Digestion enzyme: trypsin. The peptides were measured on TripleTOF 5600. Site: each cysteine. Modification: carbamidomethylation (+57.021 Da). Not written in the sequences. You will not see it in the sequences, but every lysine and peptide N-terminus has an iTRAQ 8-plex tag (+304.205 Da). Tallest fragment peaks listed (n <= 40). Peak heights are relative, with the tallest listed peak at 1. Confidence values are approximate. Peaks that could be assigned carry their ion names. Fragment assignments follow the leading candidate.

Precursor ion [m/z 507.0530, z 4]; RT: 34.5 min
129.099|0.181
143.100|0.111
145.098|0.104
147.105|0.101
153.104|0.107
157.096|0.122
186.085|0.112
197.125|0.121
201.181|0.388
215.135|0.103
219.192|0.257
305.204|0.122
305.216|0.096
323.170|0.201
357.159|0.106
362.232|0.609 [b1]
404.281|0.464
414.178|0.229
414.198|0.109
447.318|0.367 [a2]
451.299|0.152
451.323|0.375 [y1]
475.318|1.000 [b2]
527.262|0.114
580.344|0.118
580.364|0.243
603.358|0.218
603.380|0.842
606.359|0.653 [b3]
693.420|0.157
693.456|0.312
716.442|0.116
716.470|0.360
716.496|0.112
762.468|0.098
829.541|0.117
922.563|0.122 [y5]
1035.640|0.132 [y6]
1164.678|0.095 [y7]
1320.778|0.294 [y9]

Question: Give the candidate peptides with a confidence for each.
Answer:
  GLMVGVELVTDRK (almost certain, 99%)

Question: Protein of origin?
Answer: alanine--glyoxylate transaminase (Ahy_A03g011931, A0A445DS99), residues 406 to 418; number of other genes with the same peptide: 1.